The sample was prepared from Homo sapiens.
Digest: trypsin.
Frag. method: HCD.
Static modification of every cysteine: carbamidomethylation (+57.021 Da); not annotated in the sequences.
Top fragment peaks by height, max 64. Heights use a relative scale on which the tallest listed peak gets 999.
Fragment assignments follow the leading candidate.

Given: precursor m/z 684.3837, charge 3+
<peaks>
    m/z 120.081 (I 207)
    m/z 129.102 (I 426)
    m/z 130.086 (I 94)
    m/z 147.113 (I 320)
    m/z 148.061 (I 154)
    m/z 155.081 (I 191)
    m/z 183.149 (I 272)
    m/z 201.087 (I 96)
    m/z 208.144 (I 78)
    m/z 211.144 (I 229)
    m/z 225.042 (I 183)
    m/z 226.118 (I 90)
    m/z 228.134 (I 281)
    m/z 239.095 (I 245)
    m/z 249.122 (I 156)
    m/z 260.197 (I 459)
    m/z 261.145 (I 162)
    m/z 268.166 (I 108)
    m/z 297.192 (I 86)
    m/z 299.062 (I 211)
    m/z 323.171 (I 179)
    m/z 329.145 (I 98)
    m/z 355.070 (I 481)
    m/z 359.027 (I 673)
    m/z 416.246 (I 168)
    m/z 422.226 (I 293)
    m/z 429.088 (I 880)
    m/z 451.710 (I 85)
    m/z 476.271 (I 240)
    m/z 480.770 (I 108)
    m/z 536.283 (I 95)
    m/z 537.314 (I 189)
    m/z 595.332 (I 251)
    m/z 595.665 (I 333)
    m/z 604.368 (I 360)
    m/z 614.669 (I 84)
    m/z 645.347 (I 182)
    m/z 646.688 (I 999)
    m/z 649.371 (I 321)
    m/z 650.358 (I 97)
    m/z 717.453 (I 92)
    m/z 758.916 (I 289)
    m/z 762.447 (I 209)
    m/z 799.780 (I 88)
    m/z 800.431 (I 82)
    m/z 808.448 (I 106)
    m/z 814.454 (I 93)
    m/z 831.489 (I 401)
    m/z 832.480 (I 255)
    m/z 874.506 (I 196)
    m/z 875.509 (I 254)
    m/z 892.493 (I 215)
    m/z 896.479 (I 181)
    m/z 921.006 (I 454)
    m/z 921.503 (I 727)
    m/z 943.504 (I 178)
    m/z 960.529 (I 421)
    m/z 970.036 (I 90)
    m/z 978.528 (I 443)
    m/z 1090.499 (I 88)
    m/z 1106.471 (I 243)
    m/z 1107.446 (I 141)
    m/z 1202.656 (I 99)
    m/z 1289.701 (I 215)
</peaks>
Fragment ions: 147.113 -> y1, 260.197 -> y2, 476.271 -> y4, 604.368 -> y5, 717.453 -> y6, 832.480 -> y7, 960.529 -> y8, 480.770 -> y8^2, 537.314 -> y9^2, 1202.656 -> y10, 1289.701 -> y11, 645.347 -> y11^2, 758.916 -> y13^2, 808.448 -> y14^2, 892.493 -> y16^2, 595.332 -> y16^3, 921.006 -> y17^2, 646.688 -> y18^3, 211.144 -> b2, 268.166 -> b3, 649.371 -> b7, 762.447 -> b8, 978.528 -> b10, 896.479 -> b17^2, 129.102 -> y1-H2O, 130.086 -> y1-NH3, 943.504 -> y8-NH3, 183.149 -> a2, 155.081 -> int. PG, 226.118 -> int. GPA, 228.134 -> int. NL, 323.171 -> int. PGPA, 536.283 -> int. PGPAVN, 595.665 -> y16^3 M+1, 921.503 -> y17^2 M+1
Peptide call: LPGPAVNLSEIQN(deam)IKSELK - low, 55% / LPGPAVNLSEIQ(deam)NIKSELK - low, 45%
Protein match: Small muscular protein (SMPX, Q9UHP9)
Position in protein: 63-81
Taxon: Homo sapiens
Neutral mass: 2050.129 Da